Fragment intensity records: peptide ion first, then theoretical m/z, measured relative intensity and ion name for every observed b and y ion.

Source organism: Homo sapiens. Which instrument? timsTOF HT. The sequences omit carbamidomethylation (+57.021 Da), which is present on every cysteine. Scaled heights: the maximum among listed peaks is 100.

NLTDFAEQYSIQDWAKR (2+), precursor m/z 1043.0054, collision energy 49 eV
444.209; 76 [b4]
560.330; 100 [y4]
591.277; 97 [b5]
662.314; 40 [b6]
675.357; 38 [y5]
791.357; 53 [b7]
803.416; 71 [y6]
1003.532; 90 [y8]
1166.595; 46 [y9]
1294.654; 29 [y10]
1423.696; 35 [y11]
1494.734; 27 [y12]

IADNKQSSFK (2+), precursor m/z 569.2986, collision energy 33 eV
294.181; 39 [y2]
300.155; 45 [b3]
468.245; 81 [y4]
542.293; 48 [b5]
596.304; 38 [y5]
670.352; 45 [b6]
724.399; 57 [y6]
838.442; 32 [y7]
844.416; 48 [b8]
953.469; 43 [y8]
1024.506; 100 [y9]

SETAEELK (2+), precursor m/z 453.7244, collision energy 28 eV
260.197; 47 [y2]
389.239; 58 [y3]
518.282; 36 [y4]
589.319; 100 [y5]
690.367; 55 [y6]
819.409; 53 [y7]

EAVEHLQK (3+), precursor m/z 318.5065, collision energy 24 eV
275.171; 83 [y2]
377.216; 76 [y6++]
388.255; 93 [y3]
525.314; 51 [y4]
654.357; 33 [y5]
753.425; 100 [y6]

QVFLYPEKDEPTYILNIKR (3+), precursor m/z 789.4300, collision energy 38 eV
228.134; 23 [b2]
303.214; 20 [y2]
375.203; 19 [b3]
378.758; 8 [y6++]
416.298; 18 [y3]
460.290; 46 [y7++]
488.287; 19 [b4]
510.814; 20 [y8++]
530.341; 40 [y4]
559.340; 22 [y9++]
623.861; 18 [y10++]
625.309; 17 [b10++]
643.425; 69 [y5]
651.350; 20 [b5]
673.835; 21 [b11++]
681.375; 27 [y11++]
745.422; 20 [y12++]
756.509; 22 [y6]
809.944; 27 [y13++]
858.470; 100 [y14++]
862.432; 18 [b14++]
877.445; 20 [b7]
919.572; 28 [y7]
940.002; 47 [y15++]
996.544; 27 [y16++]
1020.620; 14 [y8]
1032.538; 12 [b17++]
1070.078; 45 [y17++]
1117.673; 13 [y9]
1119.612; 14 [y18++]
1120.567; 13 [b9]
1246.715; 12 [y10]
1249.610; 18 [b10]
1361.742; 11 [y11]
1447.710; 12 [b12]
1489.837; 13 [y12]

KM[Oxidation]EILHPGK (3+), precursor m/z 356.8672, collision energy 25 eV
204.134; 67 [y2]
276.138; 57 [b2]
301.187; 100 [y3]
405.180; 22 [b3]
438.246; 30 [y4]
470.750; 83 [y8++]
518.264; 50 [b4]
551.330; 70 [y5]
631.348; 48 [b5]
664.414; 45 [y6]
793.457; 33 [y7]

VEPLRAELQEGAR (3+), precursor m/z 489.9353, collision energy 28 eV
229.118; 6 [b2]
246.156; 6 [y2]
303.178; 18 [y3]
326.171; 3 [b3]
337.185; 4 [y6++]
432.220; 24 [y4]
515.275; 10 [y9++]
560.279; 14 [y5]
571.817; 16 [y10++]
595.356; 1 [b5]
611.825; 6 [b11++]
620.344; 100 [y11++]
647.344; 3 [b12++]
666.393; 3 [b6]
673.363; 5 [y6]
684.865; 41 [y12++]
795.436; 4 [b7]
802.405; 5 [y7]
873.442; 19 [y8]
908.520; 2 [b8]
1036.579; 2 [b9]

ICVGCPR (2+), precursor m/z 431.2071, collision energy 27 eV
272.172; 17 [y2]
274.122; 9 [b2]
432.202; 24 [y3]
489.224; 82 [y4]
588.292; 100 [y5]
687.295; 15 [b6]
748.323; 54 [y6]

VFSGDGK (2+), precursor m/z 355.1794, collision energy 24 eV
204.134; 100 [y2]
319.161; 97 [y3]
376.183; 66 [y4]
463.215; 100 [y5]
610.283; 97 [y6]